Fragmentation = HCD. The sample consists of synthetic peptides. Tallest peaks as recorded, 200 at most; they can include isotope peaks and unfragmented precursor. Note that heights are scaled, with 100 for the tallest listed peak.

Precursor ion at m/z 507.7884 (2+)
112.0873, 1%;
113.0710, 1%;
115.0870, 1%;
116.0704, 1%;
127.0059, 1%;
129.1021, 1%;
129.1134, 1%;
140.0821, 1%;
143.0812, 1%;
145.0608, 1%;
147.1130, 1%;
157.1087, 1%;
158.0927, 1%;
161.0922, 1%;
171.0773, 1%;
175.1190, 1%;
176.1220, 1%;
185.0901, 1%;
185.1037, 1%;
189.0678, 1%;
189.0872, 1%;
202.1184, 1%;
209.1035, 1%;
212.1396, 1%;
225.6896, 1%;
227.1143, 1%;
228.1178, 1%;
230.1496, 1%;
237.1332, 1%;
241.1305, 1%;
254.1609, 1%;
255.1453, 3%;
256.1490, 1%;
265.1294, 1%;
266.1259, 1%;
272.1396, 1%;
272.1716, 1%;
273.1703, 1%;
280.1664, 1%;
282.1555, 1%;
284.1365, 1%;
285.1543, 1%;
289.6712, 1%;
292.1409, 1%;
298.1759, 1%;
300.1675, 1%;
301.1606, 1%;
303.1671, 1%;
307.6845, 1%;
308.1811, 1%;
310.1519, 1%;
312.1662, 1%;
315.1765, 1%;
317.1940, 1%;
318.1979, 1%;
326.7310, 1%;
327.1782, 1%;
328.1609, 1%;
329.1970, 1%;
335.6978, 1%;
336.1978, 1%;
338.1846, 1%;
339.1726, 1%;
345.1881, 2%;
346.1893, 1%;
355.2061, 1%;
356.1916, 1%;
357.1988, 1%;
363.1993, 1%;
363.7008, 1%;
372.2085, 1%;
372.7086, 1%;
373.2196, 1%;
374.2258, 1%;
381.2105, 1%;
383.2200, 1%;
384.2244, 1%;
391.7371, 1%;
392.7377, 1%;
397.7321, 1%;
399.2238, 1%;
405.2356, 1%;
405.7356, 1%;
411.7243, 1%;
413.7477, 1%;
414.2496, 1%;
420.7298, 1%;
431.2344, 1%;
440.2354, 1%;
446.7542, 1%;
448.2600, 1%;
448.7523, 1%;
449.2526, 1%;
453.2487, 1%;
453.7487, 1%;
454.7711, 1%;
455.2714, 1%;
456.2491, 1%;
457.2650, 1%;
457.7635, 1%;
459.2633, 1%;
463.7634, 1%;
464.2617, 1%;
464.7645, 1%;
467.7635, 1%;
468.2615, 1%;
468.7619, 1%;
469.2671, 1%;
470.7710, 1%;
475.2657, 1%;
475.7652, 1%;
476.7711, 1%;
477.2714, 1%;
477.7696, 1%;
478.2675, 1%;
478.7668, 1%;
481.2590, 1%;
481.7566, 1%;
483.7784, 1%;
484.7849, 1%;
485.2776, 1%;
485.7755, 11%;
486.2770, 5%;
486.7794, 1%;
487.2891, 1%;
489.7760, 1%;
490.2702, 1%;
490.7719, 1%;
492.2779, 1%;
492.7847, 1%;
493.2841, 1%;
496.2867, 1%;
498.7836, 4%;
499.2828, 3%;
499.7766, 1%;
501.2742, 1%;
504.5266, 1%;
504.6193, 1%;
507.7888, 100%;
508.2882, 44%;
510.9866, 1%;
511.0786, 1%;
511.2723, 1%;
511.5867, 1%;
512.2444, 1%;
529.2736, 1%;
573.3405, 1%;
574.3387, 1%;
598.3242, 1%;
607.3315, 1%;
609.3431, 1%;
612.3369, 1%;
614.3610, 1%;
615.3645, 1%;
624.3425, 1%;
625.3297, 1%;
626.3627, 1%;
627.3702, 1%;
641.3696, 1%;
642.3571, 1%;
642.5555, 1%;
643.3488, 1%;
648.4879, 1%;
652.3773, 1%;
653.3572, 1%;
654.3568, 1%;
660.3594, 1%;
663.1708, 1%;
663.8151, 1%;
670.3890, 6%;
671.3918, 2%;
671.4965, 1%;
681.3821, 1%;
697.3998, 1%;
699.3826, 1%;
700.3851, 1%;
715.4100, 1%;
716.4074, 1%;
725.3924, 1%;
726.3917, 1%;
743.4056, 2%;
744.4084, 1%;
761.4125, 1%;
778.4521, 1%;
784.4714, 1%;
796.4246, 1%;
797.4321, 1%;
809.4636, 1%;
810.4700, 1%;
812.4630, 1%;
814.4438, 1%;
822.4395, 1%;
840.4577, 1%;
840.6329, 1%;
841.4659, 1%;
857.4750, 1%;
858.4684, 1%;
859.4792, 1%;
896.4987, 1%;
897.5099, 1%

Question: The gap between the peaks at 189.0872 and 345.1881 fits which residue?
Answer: The observed gap, 156.1009, agrees with the residue mass of arginine (R), 156.1011.

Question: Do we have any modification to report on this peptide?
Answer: No, none to report.

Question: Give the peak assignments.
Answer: 507.79 = precursor(2+), 508.29 = precursor(2+) M+1, 670.39 = y6, 498.78 = precursor-H2O(2+), 499.28 = precursor-H2O(2+) M+1, 255.15 = y2-NH3, 345.19 = b3, 743.41 = b7, 671.39 = y6 M+1, 175.12 = y1, 335.70 = y6(2+), 405.24 = y7-NH3(2+), 642.36 = b6, 189.09 = b2, 272.17 = y2, 744.41 = b7 M+1, 328.16 = b3-NH3, 112.09 = imm. R-NH3, 457.27 = y8(2+), 809.46 = y7-NH3, 161.09 = a2, 715.41 = a7, 413.75 = y7(2+), 573.34 = y5, 725.39 = b7-H2O, 614.36 = a6, 373.22 = y3, 317.19 = a3, 405.74 = y7-NH3(2+) M+1, 336.20 = y6(2+) M+1, 356.19 = y3-NH3, 346.19 = b3 M+1, 256.15 = y2-NH3 M+1, 158.09 = y1-NH3, 529.27 = b5, 652.38 = y6-H2O, 896.50 = y8-NH3, 414.25 = y7(2+) M+1, 653.36 = y6-NH3, 157.11 = y1-H2O, 840.46 = b8, 171.08 = b2-H2O, 810.47 = y7-NH3 M+1, 726.39 = b7-H2O M+1, 372.21 = b7(2+), 457.76 = y8(2+) M+1, 716.41 = a7 M+1, 448.75 = y8-NH3(2+), 399.22 = int. PSIT, 327.18 = b3-H2O, 615.36 = a6 M+1, 574.34 = y5 M+1, 448.26 = y8-H2O(2+), 841.47 = b8 M+1, 822.44 = b8-H2O, 363.20 = b7-H2O(2+), 449.25 = y8-NH3(2+) M+1, 129.11 = imm. R, 298.18 = int. PSI, 897.51 = y8-NH3 M+1, 355.21 = y3-H2O, 374.23 = y3 M+1, 254.16 = y2-H2O, 654.36 = y6-NH3 M+1, 411.72 = b8-H2O(2+), 624.34 = b6-H2O, 280.17 = int. PSI-H2O, 512.24 = b5-NH3, 318.20 = a3 M+1, 625.33 = b6-NH3, 363.70 = b7-H2O(2+) M+1, 372.71 = b7(2+) M+1, 812.46 = a8, 176.12 = y1 M+1, 185.09 = int. PS, 420.73 = b8(2+)

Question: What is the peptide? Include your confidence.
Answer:
1. TSRPSITPR, probability 99%

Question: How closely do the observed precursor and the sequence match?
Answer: Using the theoretical m/z of 507.7882, one obtains an error of +0.4 ppm.